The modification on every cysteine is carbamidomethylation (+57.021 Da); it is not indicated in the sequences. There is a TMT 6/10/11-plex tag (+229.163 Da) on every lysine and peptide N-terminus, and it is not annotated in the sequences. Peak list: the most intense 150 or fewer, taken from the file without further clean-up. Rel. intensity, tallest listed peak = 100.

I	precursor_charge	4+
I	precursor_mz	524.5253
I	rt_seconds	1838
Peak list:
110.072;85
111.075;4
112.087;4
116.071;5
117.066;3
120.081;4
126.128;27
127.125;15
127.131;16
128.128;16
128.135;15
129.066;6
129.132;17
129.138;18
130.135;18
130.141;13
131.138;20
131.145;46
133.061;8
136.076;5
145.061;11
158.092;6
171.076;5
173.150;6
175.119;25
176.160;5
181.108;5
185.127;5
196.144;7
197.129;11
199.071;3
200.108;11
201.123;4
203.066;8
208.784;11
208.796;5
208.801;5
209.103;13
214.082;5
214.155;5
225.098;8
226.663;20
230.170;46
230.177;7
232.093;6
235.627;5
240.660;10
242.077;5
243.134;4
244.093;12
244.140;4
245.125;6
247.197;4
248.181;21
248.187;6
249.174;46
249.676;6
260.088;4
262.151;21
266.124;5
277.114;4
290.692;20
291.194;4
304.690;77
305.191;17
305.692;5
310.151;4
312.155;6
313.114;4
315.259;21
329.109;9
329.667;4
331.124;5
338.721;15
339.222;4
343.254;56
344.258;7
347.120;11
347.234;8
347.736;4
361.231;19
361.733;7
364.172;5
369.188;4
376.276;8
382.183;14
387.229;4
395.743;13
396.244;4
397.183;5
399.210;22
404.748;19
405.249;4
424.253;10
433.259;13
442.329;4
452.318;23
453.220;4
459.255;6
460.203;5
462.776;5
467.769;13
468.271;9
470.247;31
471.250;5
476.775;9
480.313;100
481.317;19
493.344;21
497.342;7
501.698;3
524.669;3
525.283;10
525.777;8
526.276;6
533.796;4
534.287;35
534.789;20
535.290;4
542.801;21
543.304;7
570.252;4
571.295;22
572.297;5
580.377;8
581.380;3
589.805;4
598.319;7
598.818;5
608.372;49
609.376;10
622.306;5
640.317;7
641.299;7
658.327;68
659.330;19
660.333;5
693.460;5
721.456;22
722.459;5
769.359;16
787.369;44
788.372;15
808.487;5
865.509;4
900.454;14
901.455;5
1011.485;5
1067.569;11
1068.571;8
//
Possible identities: {"LHQLSGSDQLESTAHSR": "firm, 99%"}
Modifications: only the fixed ones
Calculated mass: 2094.0657 Da
Error: +3.1 ppm
Backbone bonds with an ion: 16 of 16
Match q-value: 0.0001
Protein: C-Jun-amino-terminal kinase-interacting protein 4 (SPAG9, O60271)
Neutral mass: 2094.072 Da
Order not shown by the fragments: none
Fragment matches: H immonium at 110.072, H immonium isotope at 111.075, R-NH3 immonium at 112.087, int. SG-CO at 117.066, reporter at 126.128, reporter at 127.125, reporter at 127.131, reporter at 128.128, reporter at 128.135, reporter at 129.132, reporter at 129.138, reporter at 130.135, reporter at 130.141, reporter at 131.138, reporter at 131.145, int. SG at 145.061, y1-NH3 at 158.092, y1 at 175.119, int. AH-CO at 181.108, y3++ at 200.108, int. LS at 201.123, int. SD at 203.066, int. AH at 209.103, int. SGS-H2O at 214.082, int. HS at 225.098, intact tag at 230.170, int. SGS at 232.093, y4++ at 235.627, b2++ at 240.660, int. GSD-H2O at 242.077, int. LE at 243.134, int. DQ at 244.093, y2-H2O at 244.140, y2-NH3 at 245.125, int. GSD at 260.088, y2 at 262.151, int. HQ at 266.124, b3++ at 304.690, b3++ isotope at 305.191, b3++ 2nd isotope at 305.692, int. TAH at 310.151, int. SDQ-H2O at 313.114, a1 at 315.259, y6++ at 329.667, int. SDQ at 331.124, b1 at 343.254, b1 isotope at 344.258, int. SGSD at 347.120, b4++ at 361.231, b4++ isotope at 361.733, y3-NH3 at 382.183, b5-H2O++ at 395.743, b5-H2O++ isotope at 396.244, int. STAH at 397.183, y3 at 399.210, b5++ at 404.748, b5++ isotope at 405.249, b6-H2O++ at 424.253, b6++ at 433.259, a2 at 452.318, y4-NH3 at 453.220, b7-H2O++ at 467.769, b7-H2O++ isotope at 468.271, y4 at 470.247, y4 isotope at 471.250, b7++ at 476.775, b2 at 480.313, b2 isotope at 481.317, b8++ at 534.287, b8++ isotope at 534.789, b8++ 2nd isotope at 535.290, y5 at 571.295, y5 isotope at 572.297, a3 at 580.377, a3 isotope at 581.380, b9-NH3++ at 589.805, b9++ at 598.319, b9++ isotope at 598.818, b3 at 608.372, b3 isotope at 609.376, y6-H2O at 640.317, y6-NH3 at 641.299, y6 at 658.327, y6 isotope at 659.330, y6 2nd isotope at 660.333, a4 at 693.460, b4 at 721.456, b4 isotope at 722.459, y7-H2O at 769.359, y7 at 787.369, y7 isotope at 788.372, b5 at 808.487, b6 at 865.509, y8 at 900.454, y8 isotope at 901.455, y9-NH3 at 1011.485, b8 at 1067.569, b8 isotope at 1068.571

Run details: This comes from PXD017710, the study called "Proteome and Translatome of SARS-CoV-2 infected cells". The sample under study is from Homo sapiens. Recorded for this sample: run type: fraction series; material: cells; fraction: 8. The proteins were cleaved with trypsin. Mass spectrometer Q Exactive HF, fragmentation HCD.